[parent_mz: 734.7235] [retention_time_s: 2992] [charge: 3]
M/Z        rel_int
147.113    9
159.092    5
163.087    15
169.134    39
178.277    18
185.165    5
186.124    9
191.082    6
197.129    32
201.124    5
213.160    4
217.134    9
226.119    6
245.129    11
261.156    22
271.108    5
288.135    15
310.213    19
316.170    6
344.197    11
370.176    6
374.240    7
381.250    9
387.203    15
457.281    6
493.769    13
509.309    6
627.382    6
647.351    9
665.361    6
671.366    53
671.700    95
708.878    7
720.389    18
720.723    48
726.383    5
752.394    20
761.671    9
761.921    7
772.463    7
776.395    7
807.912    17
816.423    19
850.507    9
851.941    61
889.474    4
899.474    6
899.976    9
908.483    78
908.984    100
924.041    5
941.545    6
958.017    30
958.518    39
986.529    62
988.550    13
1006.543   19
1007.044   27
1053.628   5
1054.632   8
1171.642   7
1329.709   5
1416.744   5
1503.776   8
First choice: (carb)-FPVLAQSSGTGKPLESWINK (fair)
Precursor neutral mass: 2201.149 Da
Identified fragments:
- y1, 147.113
- y2, 261.156
- y3, 374.240
- y5, 647.351
- y6, 776.395
- y7, 889.474
- y8, 986.529
- y8 2+, 493.769
- y10, 1171.642
- y12, 1329.709
- y12 2+, 665.361
- y13, 1416.744
- y13 2+, 708.878
- y14, 1503.776
- y14 2+, 752.394
- y15 2+, 816.423
- y16 2+, 851.941
- y17 2+, 908.483
- y18 2+, 958.017
- y19 2+, 1006.543
- y19 3+, 671.366
- b1, 191.082
- b2, 288.135
- b3, 387.203
- y15-NH3 2+, 807.912
- y17-H2O 2+, 899.474
- y17-NH3 2+, 899.976
- a1, 163.087
- internal-PV-CO, 169.134
- internal-VL-CO, 185.165
- internal-GK, 186.124
- internal-PV, 197.129
- internal-VL, 213.160
- internal-PVL, 310.213
- internal-PVLA, 381.250
- internal-PVLAQ, 509.309
- internal-PLESWI, 726.383
- imm(W), 159.092
- y19 3+ iso1, 671.700
- y17 2+ iso1, 908.984
- y18 2+ iso1, 958.518
- y19 2+ iso1, 1007.044

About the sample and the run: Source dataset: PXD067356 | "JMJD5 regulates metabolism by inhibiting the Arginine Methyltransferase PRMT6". The study's record names Homo sapiens and Mus musculus. Recorded for this sample: genotype: JMJD5 wild type. Digested with trypsin. The instrument was Orbitrap Fusion Lumos, and the fragmentation method was HCD.